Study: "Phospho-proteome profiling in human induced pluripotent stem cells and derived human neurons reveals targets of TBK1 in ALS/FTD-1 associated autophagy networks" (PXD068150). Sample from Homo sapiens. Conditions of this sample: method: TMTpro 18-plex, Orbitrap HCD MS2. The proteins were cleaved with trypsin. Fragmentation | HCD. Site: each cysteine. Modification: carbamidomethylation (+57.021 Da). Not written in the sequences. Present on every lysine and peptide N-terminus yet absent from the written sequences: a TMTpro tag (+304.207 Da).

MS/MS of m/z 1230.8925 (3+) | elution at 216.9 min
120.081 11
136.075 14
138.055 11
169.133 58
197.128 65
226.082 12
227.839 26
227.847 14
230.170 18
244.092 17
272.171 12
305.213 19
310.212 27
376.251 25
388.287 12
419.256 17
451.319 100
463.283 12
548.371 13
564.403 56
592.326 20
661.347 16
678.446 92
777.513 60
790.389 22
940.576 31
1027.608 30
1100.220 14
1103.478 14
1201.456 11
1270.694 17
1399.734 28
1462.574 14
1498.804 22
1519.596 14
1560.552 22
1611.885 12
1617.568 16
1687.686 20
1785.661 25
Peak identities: 451.319 = y1, 564.403 = y2, 678.446 = y3, 777.513 = y4, 940.576 = y5, 1027.608 = y6, 1270.694 = y8, 1399.734 = y9, 1498.804 = y10, 1611.885 = y11, 376.251 = b1, 463.283 = b2, 592.326 = b3, 661.347 = b4-H3PO4, 790.389 = b5-H3PO4, 1201.456 = b8-H3PO4, 1560.552 = b11-H3PO4, 1617.568 = b12-H3PO4, 1785.661 = b14-H3PO4, 169.133 = int(PV-CO), 197.128 = int(PV), 226.082 = int(EN-H2O), 244.092 = int(EN), 310.212 = int(PVI), 136.075 = imm Y, 305.213 = cleaved tag
Leading candidate: ASES[Phospho]EES[Phospho]DEDDGPAPVIVENESYVNLK
Probability correct: 99%
Lower-ranked matches: -
Mods: phosphorylation on S4 and phosphorylation on S7
Precursor mass error: +4.0 ppm
Cleavages seen: 13 of 26
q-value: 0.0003
Protein match: Putative ATP-dependent RNA helicase DHX57 (DHX57, Q6P158)
Protein positions: 474-500
Protein's organism: Homo sapiens
Stretches of unproven order: S4-V16, N20-E21